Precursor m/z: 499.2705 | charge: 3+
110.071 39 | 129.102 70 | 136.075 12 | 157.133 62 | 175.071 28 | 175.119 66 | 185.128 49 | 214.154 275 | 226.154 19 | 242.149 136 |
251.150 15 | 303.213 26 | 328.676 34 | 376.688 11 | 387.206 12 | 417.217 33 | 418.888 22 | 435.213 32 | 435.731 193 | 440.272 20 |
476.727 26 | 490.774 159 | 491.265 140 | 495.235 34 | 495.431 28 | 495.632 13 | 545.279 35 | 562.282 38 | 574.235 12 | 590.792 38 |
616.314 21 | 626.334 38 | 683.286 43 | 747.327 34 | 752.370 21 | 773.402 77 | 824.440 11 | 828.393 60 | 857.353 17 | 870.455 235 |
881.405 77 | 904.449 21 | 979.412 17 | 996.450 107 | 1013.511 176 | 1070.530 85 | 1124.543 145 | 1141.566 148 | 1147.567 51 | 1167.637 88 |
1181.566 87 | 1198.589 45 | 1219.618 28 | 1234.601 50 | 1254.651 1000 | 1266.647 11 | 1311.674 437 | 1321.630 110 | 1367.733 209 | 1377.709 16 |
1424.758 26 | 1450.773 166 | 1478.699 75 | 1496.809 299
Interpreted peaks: 175.119 (y1 +R) | 303.213 (y2 +K) | 440.272 (y3 +H) | 328.676 (y5++ +SE) | 828.393 (y7 +GD) | 1013.511 (y9 +GK) | 1141.566 (y10 +Q) | 1254.651 (y11 +L) | 418.888 (y11+++) | 1367.733 (y12 +L) | 242.149 (b2 +(cam)-AL) | 1124.543 (y10-NH3) | 562.282 (y10-H2O++) | 214.154 (a2) | 110.071 (Imm-H)
Peptide: (cam)-ALLQGKGDSEHKR
Estimated confidence: 0.35
Alternatives: ALLQGK(cam)GDSEHKR (prob. 0.25); ALLQGKGDSE(cam)HKR (prob. 0.15); ALLQGKGD(cam)SEHKR (prob. 0.05)
Protein's organism: Mus musculus

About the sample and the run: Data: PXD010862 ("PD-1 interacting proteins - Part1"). The material is from Mus musculus. Sample conditions: material: CD4+ effector T cells; extract: Strep-Tactin affinity purification of PD-1 complexes. Cleavage enzyme: trypsin. Analysis was carried out on Orbitrap Fusion Lumos. Peaks come from MaxQuant's processed lists, in which most multiply charged fragments are given as 1+.